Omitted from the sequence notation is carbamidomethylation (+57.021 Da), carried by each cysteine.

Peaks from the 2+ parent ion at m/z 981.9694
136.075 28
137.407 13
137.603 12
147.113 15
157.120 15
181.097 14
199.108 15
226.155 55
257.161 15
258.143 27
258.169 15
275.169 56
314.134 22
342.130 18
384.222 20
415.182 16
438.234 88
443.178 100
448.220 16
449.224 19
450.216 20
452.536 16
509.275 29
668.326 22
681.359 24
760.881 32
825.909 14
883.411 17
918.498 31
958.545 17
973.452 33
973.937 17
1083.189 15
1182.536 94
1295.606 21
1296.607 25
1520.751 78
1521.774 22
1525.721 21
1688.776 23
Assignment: TPDEPKINEEEATAYQK - confident, 99%
Mods: none
Calculated monoisotopic mass: 1961.9218 Da
Bonds covered: 10 of 16
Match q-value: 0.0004
Observed mass: 1961.924 Da
Fragment annotation:
147.113 y1
275.169 y2
438.234 y3
509.275 y4
681.359 y6
1182.536 y10
1295.606 y11
1520.751 y13
760.881 y13^2+
199.108 b2
314.134 b3
443.178 b4
668.326 b6
1525.721 b14
1688.776 b15
257.161 y2-H2O
258.143 y2-NH3
181.097 b2-H2O
415.182 a4
973.452 parent-NH3^2+
226.155 internal PK
342.130 internal PDE
136.075 Y immonium
1296.607 y11 M+1

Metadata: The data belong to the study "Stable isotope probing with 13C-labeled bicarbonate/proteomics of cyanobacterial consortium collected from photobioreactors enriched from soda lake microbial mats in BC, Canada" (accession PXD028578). The specimen is from Phormidium sp. OSCR. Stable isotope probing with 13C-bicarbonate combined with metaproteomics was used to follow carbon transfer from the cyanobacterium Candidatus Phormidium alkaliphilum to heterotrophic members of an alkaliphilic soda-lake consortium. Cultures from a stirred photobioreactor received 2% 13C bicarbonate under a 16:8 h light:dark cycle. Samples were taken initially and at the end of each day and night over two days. The sample: material: cell pellet; treatment: 13C-bicarbonate (2% 13C); setting: stirred photobioreactor, 16:8 h light:dark. The proteins were cleaved with trypsin. Note that the data were acquired on Q Exactive with HCD fragmentation.